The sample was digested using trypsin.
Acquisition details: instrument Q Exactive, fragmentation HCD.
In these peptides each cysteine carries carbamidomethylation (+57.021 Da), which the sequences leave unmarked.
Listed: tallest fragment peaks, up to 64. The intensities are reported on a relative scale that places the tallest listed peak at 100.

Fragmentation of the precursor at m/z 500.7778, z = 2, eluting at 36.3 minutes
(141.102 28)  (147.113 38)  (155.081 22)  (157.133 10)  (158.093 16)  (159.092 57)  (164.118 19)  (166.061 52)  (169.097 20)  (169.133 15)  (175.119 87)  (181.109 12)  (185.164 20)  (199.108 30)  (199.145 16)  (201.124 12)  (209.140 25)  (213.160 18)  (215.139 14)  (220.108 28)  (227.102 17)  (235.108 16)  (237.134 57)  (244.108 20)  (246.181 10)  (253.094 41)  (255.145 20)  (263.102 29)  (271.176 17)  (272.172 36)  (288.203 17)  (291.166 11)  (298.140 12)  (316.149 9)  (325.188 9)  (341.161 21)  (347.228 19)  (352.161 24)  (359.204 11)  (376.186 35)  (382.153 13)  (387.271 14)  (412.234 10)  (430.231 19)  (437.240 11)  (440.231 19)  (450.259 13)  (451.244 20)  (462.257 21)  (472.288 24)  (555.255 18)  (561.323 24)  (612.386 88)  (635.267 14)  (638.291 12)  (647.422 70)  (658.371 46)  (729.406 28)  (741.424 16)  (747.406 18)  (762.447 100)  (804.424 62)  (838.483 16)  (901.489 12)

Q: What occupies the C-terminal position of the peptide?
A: Lysine, i.e. K.

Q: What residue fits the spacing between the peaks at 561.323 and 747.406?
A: Peak-to-peak difference 186.083; matches tryptophan (W), residue mass 186.079.

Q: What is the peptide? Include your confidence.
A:
1. VPGWVDTVK - very high, 99%

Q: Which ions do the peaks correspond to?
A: 147.113 [y1], 159.092 [imm(W)], 169.133 [a2], 246.181 [y2], 298.140 [int(VDT-H2O)], 316.149 [int(VDT)], 341.161 [int(PGW)], 347.228 [y3], 412.234 [a4], 440.231 [b4], 451.244 [y8^2], 462.257 [y4], 555.255 [int(PGWVD)], 561.323 [y5], 747.406 [y6], 804.424 [y7], 901.489 [y8]

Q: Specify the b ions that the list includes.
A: b4.

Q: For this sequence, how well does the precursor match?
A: By calculation the m/z is 500.7767, which means an error of +2.1 ppm.

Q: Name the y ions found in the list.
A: y1, y2, y3, y4, y5, y6, y7 and y8.